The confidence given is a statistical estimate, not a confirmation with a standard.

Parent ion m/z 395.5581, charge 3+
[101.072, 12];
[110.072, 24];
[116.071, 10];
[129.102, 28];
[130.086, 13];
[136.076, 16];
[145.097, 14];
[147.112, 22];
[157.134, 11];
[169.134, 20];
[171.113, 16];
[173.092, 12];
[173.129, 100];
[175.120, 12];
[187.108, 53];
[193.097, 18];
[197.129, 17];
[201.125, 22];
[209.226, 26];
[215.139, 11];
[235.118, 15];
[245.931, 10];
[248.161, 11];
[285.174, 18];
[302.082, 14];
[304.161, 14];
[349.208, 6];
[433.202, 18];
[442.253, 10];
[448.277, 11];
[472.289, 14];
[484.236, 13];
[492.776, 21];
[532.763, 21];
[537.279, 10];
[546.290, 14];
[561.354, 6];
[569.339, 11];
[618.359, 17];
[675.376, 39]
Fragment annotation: 147.112: y1; 248.161: y2; 349.208: y3; 448.277: y4; 561.354: y5; 442.253: y8^2; 492.776: y9^2; 201.125: b2; 129.102: y1-H2O; 130.086: y1-NH3; 116.071: y2-NH3^2; 173.129: a2; 110.072: H immonium
Ranked matches: {"TVTANHLVTTK": "confident"}
Modifications: none
Matched intensity: 38%
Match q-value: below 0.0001
Source protein: NodB homology domain-containing protein (BSQ49_02370, A0A3Q8CX40)
Taxon: Liquorilactobacillus hordei
Residues the ladder does not order: T1-V2, A4-H6

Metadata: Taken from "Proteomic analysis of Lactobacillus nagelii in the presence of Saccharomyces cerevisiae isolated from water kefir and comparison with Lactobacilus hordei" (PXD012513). The sample: organism: Liquorilactobacillus hordei; strain: TMW 1.1822; material: whole culture cells; treatment: none (single culture); time: 10 hour; medium: water kefir medium. Proteins were proteolysed with trypsin. Tandem mass spectra were obtained on Q Exactive HF by means of HCD fragmentation.